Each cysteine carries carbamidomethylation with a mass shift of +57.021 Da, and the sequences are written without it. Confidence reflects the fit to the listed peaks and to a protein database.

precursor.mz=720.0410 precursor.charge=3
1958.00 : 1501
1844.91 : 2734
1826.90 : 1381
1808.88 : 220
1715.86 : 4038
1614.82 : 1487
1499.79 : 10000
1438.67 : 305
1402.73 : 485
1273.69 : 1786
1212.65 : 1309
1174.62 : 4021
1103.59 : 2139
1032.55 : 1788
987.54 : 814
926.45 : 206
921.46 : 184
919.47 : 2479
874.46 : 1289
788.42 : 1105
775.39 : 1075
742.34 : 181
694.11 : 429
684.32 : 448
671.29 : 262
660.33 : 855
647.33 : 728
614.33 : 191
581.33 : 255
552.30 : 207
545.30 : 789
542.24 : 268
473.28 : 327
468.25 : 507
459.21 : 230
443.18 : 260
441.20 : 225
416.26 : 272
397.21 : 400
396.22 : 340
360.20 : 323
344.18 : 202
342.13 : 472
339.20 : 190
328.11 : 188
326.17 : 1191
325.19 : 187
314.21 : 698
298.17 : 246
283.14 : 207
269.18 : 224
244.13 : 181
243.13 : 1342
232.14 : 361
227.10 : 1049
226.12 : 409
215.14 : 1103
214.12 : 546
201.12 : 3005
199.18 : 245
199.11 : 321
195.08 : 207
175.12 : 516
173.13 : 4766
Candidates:
#1 SLIETDPEVAAIMKDEIQR - 99%
Formula: C92H156N24O33S; Calculated mass: 2157.0987 Da; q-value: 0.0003; Protein match: Serine hydroxymethyltransferase (BJF96_g4155, A0A2J8F664); Location: 21-39; Neutral mass: 2157.101 Da
Identified fragments:
* 175.12 = y1
* 416.26 = y3
* 545.30 = y4
* 660.33 = y5
* 788.42 = y6
* 919.47 = y7
* 1032.55 = y8
* 1103.59 = y9
* 552.30 = y9++
* 1174.62 = y10
* 1273.69 = y11
* 1402.73 = y12
* 1499.79 = y13
* 1614.82 = y14
* 1715.86 = y15
* 1844.91 = y16
* 1958.00 = y17
* 201.12 = b2
* 314.21 = b3
* 1826.90 = y16-H2O
* 173.13 = a2
* 199.11 = int PE-CO
* 215.14 = int IE-CO
* 227.10 = int PE
* 243.13 = int IE
* 326.17 = int PEV
* 342.13 = int DPE
* 344.18 = int IET
* 397.21 = int PEVA
* 441.20 = int DPEV
* 443.18 = int ETDP
* 459.21 = int IETD
* 468.25 = int PEVAA
* 581.33 = int PEVAAI

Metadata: Species: Verticillium dahliae JR2. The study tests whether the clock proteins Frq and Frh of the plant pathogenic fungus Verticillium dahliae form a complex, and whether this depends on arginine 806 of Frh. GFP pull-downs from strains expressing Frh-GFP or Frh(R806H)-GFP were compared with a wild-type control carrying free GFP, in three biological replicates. Experimental condition: strain: JR2; material: mycelium; medium: simulated xylem medium; time: 2 days; extract: GFP pull-down eluate. Enzymatic digestion was performed using trypsin. For these measurements the instrument was Q Exactive HF. Fragments with a clear isotope pattern were recalculated as singly charged ions.